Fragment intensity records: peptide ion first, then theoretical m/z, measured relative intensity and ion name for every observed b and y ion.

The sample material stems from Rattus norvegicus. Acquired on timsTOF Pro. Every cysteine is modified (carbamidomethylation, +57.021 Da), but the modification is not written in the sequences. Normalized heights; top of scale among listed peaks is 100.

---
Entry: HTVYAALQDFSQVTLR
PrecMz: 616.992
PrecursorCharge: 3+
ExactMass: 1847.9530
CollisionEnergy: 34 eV
MZ: [288.203, 488.319, 501.246, 572.283, 616.378, 643.320, 703.410, 756.396, 756.404, 850.478, 965.505, 999.489, 1093.564]
intensity: [43, 52, 24, 78, 84, 82, 7, 100, 51, 15, 53, 49, 41]
annotation: ["y(2)+", "y(4)+", "b(4)+", "b(5)+", "y(5)+", "b(6)+", "y(6)+", "y(13)++", "b(7)+", "y(7)+", "y(8)+", "b(9)+", "y(9)+"]

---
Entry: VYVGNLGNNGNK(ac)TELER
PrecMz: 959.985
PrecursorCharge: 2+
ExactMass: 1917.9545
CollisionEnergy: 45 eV
MZ: [263.139, 304.162, 362.207, 417.246, 419.229, 533.272, 546.288, 646.356, 647.336, 817.420, 817.441, 931.463, 931.484, 988.485, 988.506, 1102.528, 1102.549, 1216.592, 1272.633, 1273.613, 1386.697, 1502.723, 1557.762]
intensity: [90, 100, 45, 56, 50, 48, 87, 45, 85, 81, 46, 9, 69, 56, 41, 44, 54, 43, 25, 62, 42, 20, 44]
annotation: ["b(2)+", "y(2)+", "b(3)+", "y(3)+", "b(4)+", "b(5)+", "y(4)+", "b(6)+", "y(5)+", "b(8)+", "y(6)+", "b(9)+", "y(7)+", "b(10)+", "y(8)+", "b(11)+", "y(9)+", "y(10)+", "b(12)+", "y(11)+", "y(12)+", "b(14)+", "y(14)+"]

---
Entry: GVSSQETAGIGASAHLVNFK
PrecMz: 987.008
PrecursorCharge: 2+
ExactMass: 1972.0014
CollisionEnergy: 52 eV
MZ: [244.129, 294.181, 408.224, 459.220, 507.293, 588.262, 620.377, 689.310, 757.436, 760.347, 817.369, 828.473, 915.505, 930.453, 986.542, 987.474, 1043.563, 1058.511, 1156.647, 1213.669, 1216.580, 1284.706, 1353.639, 1385.754, 1466.723, 1514.796, 1642.855]
intensity: [44, 46, 72, 34, 46, 100, 37, 58, 43, 26, 87, 41, 31, 38, 85, 22, 56, 20, 48, 69, 30, 15, 27, 32, 11, 12, 5]
annotation: ["b(3)+", "y(2)+", "y(3)+", "b(5)+", "y(4)+", "b(6)+", "y(5)+", "b(7)+", "y(6)+", "b(8)+", "b(9)+", "y(7)+", "y(8)+", "b(10)+", "y(9)+", "b(11)+", "y(10)+", "b(12)+", "y(11)+", "y(12)+", "b(14)+", "y(13)+", "b(15)+", "y(14)+", "b(16)+", "y(15)+", "y(16)+"]

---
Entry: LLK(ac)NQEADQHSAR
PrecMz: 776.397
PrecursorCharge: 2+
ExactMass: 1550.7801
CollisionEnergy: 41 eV
MZ: [333.188, 397.281, 470.247, 511.324, 598.306, 639.382, 713.333, 768.425, 784.370, 913.412, 954.489, 1041.471, 1155.514, 1219.607, 1325.619, 1377.676]
intensity: [100, 46, 63, 44, 69, 30, 78, 41, 47, 28, 34, 58, 57, 8, 22, 40]
annotation: ["y(3)+", "b(3)+", "y(4)+", "b(4)+", "y(5)+", "b(5)+", "y(6)+", "b(6)+", "y(7)+", "y(8)+", "b(8)+", "y(9)+", "y(10)+", "b(10)+", "y(11)+", "b(12)+"]

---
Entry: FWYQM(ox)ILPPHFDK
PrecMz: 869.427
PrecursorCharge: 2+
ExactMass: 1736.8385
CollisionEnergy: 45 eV
MZ: [262.140, 334.155, 409.208, 546.267, 643.320, 740.373, 772.312, 885.396, 966.541, 1241.635]
intensity: [84, 12, 34, 87, 73, 100, 36, 25, 43, 43]
annotation: ["y(2)+", "b(2)+", "y(3)+", "y(4)+", "y(5)+", "y(6)+", "b(5)+", "b(6)+", "y(8)+", "y(10)+"]

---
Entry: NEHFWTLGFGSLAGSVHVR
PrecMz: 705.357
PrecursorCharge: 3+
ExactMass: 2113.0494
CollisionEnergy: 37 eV
MZ: [363.206, 381.152, 419.748, 510.315, 528.220, 593.820, 595.275, 597.347, 654.368, 714.299, 725.405, 793.926, 815.347, 838.489, 925.521, 928.431, 982.543, 985.453, 1129.611, 1132.521, 1189.542]
intensity: [28, 35, 49, 20, 29, 35, 20, 55, 43, 22, 100, 37, 54, 27, 46, 18, 17, 38, 33, 20, 24]
annotation: ["y(7)++", "b(3)+", "y(8)++", "y(4)+", "b(4)+", "y(12)++", "b(10)++", "y(5)+", "y(6)+", "b(5)+", "y(7)+", "y(15)++", "b(6)+", "y(8)+", "y(9)+", "b(7)+", "y(10)+", "b(8)+", "y(11)+", "b(9)+", "b(10)+"]

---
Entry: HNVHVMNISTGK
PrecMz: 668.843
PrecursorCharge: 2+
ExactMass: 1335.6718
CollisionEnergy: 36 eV
MZ: [252.109, 351.178, 392.214, 488.236, 505.298, 587.305, 619.341, 718.345, 750.381, 832.388, 849.450, 945.472, 986.509, 1032.504, 1085.577, 1199.620]
intensity: [63, 34, 100, 50, 22, 76, 80, 27, 92, 55, 23, 57, 77, 65, 43, 31]
annotation: ["b(2)+", "b(3)+", "y(4)+", "b(4)+", "y(5)+", "b(5)+", "y(6)+", "b(6)+", "y(7)+", "b(7)+", "y(8)+", "b(8)+", "y(9)+", "b(9)+", "y(10)+", "y(11)+"]

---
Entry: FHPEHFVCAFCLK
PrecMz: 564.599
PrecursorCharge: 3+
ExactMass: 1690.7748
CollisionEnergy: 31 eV
MZ: [285.135, 447.716, 527.732, 567.296, 591.283, 648.289, 704.331, 716.800, 795.357, 798.364, 897.432, 1044.500, 1181.559]
intensity: [53, 81, 81, 52, 100, 72, 67, 60, 42, 59, 23, 28, 18]
annotation: ["b(2)+", "b(7)++", "b(8)++", "y(4)+", "y(9)++", "b(5)+", "y(11)++", "b(11)++", "b(6)+", "y(6)+", "y(7)+", "y(8)+", "y(9)+"]

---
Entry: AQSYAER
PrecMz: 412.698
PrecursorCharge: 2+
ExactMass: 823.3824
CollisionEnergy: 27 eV
MZ: [287.135, 304.162, 375.199, 521.235, 538.262, 625.294, 650.278, 753.353]
intensity: [20, 39, 26, 63, 50, 100, 63, 53]
annotation: ["b(3)+", "y(2)+", "y(3)+", "b(5)+", "y(4)+", "y(5)+", "b(6)+", "y(6)+"]

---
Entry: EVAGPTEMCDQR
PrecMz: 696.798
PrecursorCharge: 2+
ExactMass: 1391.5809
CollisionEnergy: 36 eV
MZ: [303.178, 418.204, 578.235, 709.276, 838.318, 939.366, 1036.419, 1093.440, 1164.477]
intensity: [65, 39, 76, 57, 100, 33, 64, 58, 86]
annotation: ["y(2)+", "y(3)+", "y(4)+", "y(5)+", "y(6)+", "y(7)+", "y(8)+", "y(9)+", "y(10)+"]